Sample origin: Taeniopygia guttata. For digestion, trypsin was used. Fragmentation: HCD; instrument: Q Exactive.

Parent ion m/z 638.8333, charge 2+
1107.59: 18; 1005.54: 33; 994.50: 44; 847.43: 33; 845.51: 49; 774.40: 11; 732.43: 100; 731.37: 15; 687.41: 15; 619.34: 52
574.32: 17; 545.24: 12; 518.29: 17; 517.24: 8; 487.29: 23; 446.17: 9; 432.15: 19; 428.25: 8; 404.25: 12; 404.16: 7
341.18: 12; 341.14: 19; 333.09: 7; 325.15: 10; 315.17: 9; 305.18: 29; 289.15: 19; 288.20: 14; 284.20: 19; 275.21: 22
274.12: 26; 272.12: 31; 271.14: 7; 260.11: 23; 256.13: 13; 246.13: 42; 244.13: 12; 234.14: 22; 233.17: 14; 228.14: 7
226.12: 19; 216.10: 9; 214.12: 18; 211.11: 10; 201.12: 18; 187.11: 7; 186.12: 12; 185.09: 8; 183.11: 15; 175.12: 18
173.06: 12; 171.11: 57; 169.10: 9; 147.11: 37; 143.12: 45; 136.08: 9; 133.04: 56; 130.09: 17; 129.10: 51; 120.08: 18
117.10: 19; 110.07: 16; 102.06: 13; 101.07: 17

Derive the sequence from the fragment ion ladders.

Given a precursor m/z of 638.8333 and a charge of 2+, the neutral mass equals 1275.652 Da.

y ions read from the C-terminal end; the starting point is water plus a proton (19.018):
y1 147.11: +128.09 = K
y2 234.14: +87.03 = S
y3 305.18: +71.04 = A
y4 404.25: +99.07 = V
y5 518.29: +114.04 = N
y6 619.34: +101.05 = T
y7 732.43: +113.09 = L/I
y8 845.51: +113.08 = L/I
y9 1005.54: +160.03 = C(+57.02)
Taking the last y ion from MH+ leaves 271.12 = maybe D + R; order not shown

Take a proton (1.007) as the start and read the b series from the N-terminus:
b2 173.06: +172.05 = maybe D + G; order not shown
b3 272.12: +99.06 = V
b4 432.15: +160.03 = C(+57.02)
b5 545.24: +113.09 = L/I

Result: <gap 172.05>VC[Carbamidomethyl]LLTNVASK, incomplete where a mass is shown. L is written for L/I.

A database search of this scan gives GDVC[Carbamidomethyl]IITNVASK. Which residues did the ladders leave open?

172.05: GD, 172.048 by calculation
Calculated mass 1275.649 Da; observed 1275.652 Da.

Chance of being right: 0.99
Fragment ions: 732.43 -> y7, 133.04 -> immonium C(cam), 619.34 -> y6, 129.10 -> y1-H2O, 845.51 -> y8, 147.11 -> y1, 1005.54 -> y9, 272.12 -> b3, 305.18 -> y3, 234.14 -> y2, 432.15 -> b4, 518.29 -> y5, 130.09 -> y1-NH3, 244.13 -> a3, 173.06 -> b2, 404.25 -> y4, 545.24 -> b5, 315.17 -> int(TNV), 517.24 -> a5, 428.25 -> int(ITNV), 404.16 -> a4
Likely also present: AVIFC[Carbamidomethyl]LSPDKK (2+), giving 171.11 -> b2, 275.21 -> y2, 284.20 -> b3, 487.29 -> y4, 574.32 -> y5, 687.41 -> y6, 847.43 -> y7, 994.50 -> y8, 1107.59 -> y9